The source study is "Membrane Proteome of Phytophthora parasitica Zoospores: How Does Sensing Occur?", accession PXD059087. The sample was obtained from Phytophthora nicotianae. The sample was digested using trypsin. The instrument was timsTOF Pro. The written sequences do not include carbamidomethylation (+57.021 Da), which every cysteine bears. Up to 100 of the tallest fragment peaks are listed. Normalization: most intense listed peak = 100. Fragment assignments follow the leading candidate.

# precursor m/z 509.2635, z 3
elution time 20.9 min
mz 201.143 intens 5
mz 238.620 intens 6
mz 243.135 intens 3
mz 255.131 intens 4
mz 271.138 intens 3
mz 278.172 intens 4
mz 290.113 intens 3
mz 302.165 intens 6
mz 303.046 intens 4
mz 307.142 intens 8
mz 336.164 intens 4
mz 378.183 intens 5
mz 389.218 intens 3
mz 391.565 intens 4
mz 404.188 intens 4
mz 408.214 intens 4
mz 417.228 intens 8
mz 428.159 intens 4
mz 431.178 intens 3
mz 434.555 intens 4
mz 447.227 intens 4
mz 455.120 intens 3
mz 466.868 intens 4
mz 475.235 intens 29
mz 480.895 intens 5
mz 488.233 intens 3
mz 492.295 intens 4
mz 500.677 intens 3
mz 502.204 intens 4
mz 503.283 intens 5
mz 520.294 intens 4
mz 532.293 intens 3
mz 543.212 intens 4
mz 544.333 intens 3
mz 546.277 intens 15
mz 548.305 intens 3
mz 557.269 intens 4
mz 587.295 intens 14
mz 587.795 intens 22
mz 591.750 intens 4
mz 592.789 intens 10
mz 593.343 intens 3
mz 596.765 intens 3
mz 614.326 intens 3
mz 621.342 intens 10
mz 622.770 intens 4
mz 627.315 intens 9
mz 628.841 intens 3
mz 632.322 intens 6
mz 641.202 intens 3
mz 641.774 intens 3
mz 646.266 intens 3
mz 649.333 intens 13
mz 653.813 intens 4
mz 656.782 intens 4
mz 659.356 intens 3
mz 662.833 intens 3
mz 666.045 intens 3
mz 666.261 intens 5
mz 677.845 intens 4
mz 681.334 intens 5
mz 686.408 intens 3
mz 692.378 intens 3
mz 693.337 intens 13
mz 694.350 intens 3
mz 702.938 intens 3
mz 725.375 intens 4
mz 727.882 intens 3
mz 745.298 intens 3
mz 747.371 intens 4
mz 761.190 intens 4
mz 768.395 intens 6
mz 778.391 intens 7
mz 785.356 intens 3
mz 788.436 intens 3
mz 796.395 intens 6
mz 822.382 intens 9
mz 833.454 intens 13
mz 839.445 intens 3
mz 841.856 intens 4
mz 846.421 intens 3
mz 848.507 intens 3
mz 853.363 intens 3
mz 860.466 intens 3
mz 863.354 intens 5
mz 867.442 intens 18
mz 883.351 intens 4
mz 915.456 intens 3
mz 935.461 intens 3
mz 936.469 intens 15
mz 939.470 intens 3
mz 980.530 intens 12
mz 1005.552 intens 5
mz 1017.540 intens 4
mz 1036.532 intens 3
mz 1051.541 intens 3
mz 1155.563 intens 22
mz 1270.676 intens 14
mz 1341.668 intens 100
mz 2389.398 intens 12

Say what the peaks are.
243.135  internal LE
290.113  y2-NH3
307.142  y2
378.183  y3
417.228  b8^2
475.235  y4
546.277  y5
587.295  y10^2
627.315  y11-NH3^2
662.833  y12-NH3^2
681.334  b13-H2O^2
686.408  b7-H2O
693.337  y6
727.882  y13^2
822.382  y7
833.454  b8
935.461  y8
980.530  b9
1036.532  y9
1051.541  b10
1155.563  y10-H2O
1341.668  y12

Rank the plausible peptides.
AIAPHTLEFAPACK
Confidence in the match: near certain, 99%